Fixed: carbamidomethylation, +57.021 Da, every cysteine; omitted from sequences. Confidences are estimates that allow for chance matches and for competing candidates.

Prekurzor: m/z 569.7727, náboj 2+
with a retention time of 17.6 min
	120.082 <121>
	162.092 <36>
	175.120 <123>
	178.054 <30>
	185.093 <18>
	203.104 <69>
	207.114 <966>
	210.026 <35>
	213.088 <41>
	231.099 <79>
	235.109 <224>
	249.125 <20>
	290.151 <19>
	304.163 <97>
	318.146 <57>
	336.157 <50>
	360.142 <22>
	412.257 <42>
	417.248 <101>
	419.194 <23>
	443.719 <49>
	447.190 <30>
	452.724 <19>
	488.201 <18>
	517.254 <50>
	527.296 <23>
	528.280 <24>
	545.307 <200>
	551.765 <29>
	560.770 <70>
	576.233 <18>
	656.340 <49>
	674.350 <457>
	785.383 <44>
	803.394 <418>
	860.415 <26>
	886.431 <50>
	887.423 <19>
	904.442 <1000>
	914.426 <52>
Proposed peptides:
1) SFTEEQIER: almost certain
PTMs: none | Formula: C48H75N13O19 | Monoisotopic mass: 1137.5302 Da | Explained intensity: 94% | Protein: Molybdopterin-synthase adenylyltransferase (moeB, Q1PV71) | Protein positions: 4-12 | Taxon: Kuenenia stuttgartiensis | Neutral mass: 1137.531 Da | Termini: one end was not made by the enzyme
Annotation: 175.120 is y1, 304.163 is y2, 417.248 is y3, 545.307 is y4, 674.350 is y5, 803.394 is y6, 904.442 is y7, 452.724 is y7++, 235.109 is b2, 336.157 is b3, 527.296 is y4-H2O, 528.280 is y4-NH3, 656.340 is y5-H2O, 785.383 is y6-H2O, 886.431 is y7-H2O, 887.423 is y7-NH3, 443.719 is y7-H2O++, 517.254 is y8-H2O++, 318.146 is b3-H2O, 447.190 is b4-H2O, 576.233 is b5-H2O, 207.114 is a2, 560.770 is p-H2O++, 203.104 is int. TE-CO, 213.088 is int. TE-H2O, 231.099 is int. TE, 249.125 is int. FT, 360.142 is int. TEE, 488.201 is int. TEEQ, 120.082 is imm(F)

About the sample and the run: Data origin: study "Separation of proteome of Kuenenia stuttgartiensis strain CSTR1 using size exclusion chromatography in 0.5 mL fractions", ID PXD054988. Biological source: Candidatus Kuenenia stuttgartensis. The sample: run type: fraction series; strain: CSTR1; material: cell extract; extract: size exclusion fraction F17 (0.5 mL); fraction: F17. Digested with trypsin. Fragmentation was carried out by HCD, with Orbitrap Fusion as the instrument.